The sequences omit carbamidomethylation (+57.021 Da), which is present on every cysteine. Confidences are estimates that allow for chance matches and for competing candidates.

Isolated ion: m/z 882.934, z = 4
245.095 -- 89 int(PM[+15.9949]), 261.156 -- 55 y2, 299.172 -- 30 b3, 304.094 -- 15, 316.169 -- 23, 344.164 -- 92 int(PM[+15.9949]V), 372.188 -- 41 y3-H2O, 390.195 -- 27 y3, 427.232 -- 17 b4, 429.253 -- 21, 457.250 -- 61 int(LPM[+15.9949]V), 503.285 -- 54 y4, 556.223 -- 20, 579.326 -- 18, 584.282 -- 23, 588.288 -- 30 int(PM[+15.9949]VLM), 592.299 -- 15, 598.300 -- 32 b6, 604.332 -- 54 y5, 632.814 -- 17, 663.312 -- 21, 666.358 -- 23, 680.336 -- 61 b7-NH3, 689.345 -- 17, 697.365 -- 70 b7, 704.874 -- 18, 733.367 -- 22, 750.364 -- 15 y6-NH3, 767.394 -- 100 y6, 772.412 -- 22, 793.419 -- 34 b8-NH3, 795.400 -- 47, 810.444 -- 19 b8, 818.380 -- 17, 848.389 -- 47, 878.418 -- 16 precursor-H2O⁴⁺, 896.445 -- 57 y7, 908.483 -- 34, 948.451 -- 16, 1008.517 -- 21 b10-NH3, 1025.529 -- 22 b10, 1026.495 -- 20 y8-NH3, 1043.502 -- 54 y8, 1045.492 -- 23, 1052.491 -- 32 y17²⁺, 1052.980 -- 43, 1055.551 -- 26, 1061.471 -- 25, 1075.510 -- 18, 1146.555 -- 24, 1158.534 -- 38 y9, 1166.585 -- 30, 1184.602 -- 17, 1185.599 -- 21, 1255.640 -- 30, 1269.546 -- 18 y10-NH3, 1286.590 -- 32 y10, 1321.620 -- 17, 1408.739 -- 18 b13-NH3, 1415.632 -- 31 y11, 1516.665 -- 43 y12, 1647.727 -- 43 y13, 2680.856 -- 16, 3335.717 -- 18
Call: INAQGNVLSQWTLPM[+15.9949]VLMTEQDFEYTLENK [95%]
Modified residues: oxidation on M15 | Theoretical neutral mass: 3527.6953 Da | Intensity explained: 64% | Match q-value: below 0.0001 | Precursor neutral mass: 3527.707 Da | Residues the ladder does not order: I1-A3, G5-N6, S9-Q10, W11-L13, P14-L17, N29-K30

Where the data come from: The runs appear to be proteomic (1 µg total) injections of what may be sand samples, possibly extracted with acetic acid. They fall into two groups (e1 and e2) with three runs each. Proteolysis was carried out with trypsin. Fragmentation: HCD.